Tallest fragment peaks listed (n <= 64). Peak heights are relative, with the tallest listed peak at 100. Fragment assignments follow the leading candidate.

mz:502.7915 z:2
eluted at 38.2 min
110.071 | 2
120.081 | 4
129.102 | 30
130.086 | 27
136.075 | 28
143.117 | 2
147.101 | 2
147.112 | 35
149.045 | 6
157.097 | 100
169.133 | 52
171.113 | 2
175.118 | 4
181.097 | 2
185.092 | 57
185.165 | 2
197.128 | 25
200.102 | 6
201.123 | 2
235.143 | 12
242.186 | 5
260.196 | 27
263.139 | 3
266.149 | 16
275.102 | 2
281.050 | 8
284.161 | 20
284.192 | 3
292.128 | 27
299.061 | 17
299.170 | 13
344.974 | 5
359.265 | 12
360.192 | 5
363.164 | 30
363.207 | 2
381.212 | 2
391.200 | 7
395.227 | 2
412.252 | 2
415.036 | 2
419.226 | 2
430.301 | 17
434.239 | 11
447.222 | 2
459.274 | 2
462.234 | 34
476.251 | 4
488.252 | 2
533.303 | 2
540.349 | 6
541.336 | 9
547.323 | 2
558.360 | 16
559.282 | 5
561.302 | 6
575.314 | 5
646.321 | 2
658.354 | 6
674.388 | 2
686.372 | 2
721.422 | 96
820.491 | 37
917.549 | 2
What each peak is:
y1 +K	147.112
y2 +I	260.196
y3 +V	359.265
y4 +A	430.301
y5 +Q	558.360
y6 +Y	721.422
y7 +V	820.491
y8 +P	917.549
y8^2	459.274
b2 +SP	185.092
b3 +V	284.161
b4 +Y	447.222
b6 +QA	646.321
y1-H2O	129.102
y1-NH3	130.086
y2-H2O	242.186
y5-NH3	541.336
b3-H2O	266.149
a2	157.097
a4	419.226
internal AV-CO	143.117
internal PV-CO	169.133
internal AV	171.113
internal PV	197.128
internal QA	200.102
internal VY-CO	235.143
internal VY	263.139
internal YQ	292.128
internal QAV	299.170
internal PVY	360.192
internal YQA	363.164
internal VYQ	391.200
internal QAVI	412.252
internal VYQA	462.234
internal PVYQ	488.252
internal PVYQA	559.282
internal PVYQAV	658.354
imm Y	136.075
Call: SPVYQAVIK - high, 99%
PTMs: none | Elemental formula: C47H77N11O13 | Calculated mass: 1003.5702 Da | Share of listed intensity explained: 88% | Cleavages seen: 8 of 8 | From protein: LIM domain-binding protein 3 (LDB3, O75112) | Protein positions: 243-251 | Protein's organism: Homo sapiens | Measured neutral mass: 1003.568 Da

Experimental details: In terms of species, the sample is from Homo sapiens. Tandem mass spectra were obtained by HCD.